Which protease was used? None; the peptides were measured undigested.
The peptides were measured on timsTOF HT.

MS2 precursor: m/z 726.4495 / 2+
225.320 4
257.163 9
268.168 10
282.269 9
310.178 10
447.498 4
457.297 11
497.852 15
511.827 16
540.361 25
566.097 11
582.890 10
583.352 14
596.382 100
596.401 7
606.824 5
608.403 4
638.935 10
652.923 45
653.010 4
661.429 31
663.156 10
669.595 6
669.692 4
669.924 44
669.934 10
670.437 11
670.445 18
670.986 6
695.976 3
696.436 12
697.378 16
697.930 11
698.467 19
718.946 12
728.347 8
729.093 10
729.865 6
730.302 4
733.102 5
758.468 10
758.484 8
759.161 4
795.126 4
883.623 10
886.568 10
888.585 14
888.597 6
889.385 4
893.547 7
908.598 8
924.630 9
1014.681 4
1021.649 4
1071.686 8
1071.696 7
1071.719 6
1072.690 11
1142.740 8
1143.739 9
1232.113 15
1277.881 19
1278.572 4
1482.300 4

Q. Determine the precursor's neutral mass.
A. 1450.884 Da, from (m/z − 1.00728) × 2.

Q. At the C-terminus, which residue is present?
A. Glutamate, symbol E.

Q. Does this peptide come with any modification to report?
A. Yes, specifically acetylation on the N-terminus.

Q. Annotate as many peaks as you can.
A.
758.484,y7
886.568,y8
1014.681,y9
1071.686,y10
1142.740,y11
669.924,y13^2
310.178,b3
893.547,b9
1021.649,b10
596.382,b12^2
652.923,b13^2
1143.739,y11 isotope

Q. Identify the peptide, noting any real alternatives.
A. [Acetyl]-APVAGKKAKKGILE - 0.99

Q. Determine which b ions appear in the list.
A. b3, b9, b10, b12 and b13.

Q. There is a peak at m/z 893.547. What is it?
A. For m/z 893.547, the assignment is b9: the first 9 residues (APVAGKKAK), charge 1+.

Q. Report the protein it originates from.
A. Betaine--homocysteine S-methyltransferase 1 (Bhmt, O35490), residues 2 to 15; number of other genes with the same peptide: 1.